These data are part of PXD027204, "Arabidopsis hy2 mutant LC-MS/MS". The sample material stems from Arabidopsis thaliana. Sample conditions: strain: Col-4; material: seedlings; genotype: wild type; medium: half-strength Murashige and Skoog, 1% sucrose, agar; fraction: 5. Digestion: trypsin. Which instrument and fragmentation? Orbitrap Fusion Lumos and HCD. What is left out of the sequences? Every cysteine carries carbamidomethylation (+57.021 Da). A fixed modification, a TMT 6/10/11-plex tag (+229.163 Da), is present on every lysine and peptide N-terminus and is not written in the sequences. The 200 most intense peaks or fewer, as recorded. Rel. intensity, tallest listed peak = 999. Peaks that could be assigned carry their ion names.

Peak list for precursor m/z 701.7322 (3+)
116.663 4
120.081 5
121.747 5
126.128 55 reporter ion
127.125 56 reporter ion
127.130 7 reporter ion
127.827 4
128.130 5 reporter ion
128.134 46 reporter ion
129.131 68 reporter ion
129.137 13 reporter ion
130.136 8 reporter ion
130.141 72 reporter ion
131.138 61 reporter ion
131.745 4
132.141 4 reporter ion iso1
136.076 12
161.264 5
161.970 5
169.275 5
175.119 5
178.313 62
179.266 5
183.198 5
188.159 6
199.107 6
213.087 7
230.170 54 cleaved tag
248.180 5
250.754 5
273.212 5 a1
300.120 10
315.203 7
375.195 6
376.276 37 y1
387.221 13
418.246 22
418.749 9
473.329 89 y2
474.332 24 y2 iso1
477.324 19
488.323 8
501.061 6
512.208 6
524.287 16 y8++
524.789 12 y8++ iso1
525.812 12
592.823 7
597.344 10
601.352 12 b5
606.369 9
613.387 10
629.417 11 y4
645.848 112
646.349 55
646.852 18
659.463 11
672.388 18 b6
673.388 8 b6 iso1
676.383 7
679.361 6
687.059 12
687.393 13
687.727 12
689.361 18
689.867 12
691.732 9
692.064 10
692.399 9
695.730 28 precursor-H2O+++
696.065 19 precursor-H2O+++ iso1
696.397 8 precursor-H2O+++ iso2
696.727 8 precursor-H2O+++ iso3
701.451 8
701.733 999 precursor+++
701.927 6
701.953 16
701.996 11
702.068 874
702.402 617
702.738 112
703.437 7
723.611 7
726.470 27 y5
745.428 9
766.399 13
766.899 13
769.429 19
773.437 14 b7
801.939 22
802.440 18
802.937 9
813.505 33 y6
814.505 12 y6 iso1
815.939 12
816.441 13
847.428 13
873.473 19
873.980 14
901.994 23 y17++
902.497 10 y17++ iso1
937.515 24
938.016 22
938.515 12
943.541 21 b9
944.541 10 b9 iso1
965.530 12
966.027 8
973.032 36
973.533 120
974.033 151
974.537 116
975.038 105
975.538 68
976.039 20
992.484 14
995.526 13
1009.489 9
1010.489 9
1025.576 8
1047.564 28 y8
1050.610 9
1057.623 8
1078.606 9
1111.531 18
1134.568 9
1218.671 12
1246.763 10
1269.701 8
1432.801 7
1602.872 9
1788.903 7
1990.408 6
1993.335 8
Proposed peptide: AGSGVATLGLPDSPGVPK and a sodium ion in place of a proton (+21.982 Da), position not fixed by the fragments, good, 90%
Neutral mass: 2102.175 Da